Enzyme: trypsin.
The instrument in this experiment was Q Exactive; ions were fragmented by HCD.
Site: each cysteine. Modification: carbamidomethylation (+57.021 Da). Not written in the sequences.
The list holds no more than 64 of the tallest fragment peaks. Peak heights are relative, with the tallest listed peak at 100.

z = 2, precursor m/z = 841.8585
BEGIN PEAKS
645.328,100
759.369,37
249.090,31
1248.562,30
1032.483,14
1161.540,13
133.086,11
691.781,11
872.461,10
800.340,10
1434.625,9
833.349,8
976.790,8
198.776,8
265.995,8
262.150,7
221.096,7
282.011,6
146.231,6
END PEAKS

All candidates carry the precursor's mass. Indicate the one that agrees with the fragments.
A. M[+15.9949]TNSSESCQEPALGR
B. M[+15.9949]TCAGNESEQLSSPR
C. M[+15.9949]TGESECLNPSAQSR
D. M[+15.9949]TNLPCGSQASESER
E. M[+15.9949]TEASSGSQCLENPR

C - M[+15.9949]TGESECLNPSAQSR. Number of matched b and y ions: 2 for A, 3 for B, 9 for C, 2 for D and 2 for E.

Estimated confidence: high
Fragment annotation: 221.096 = a2, 249.090 = b2, 262.150 = y2, 645.328 = y6, 759.369 = y7, 833.349 = parent-NH3 2+, 872.461 = y8, 1032.483 = y9, 1161.540 = y10, 1248.562 = y11, 1434.625 = y13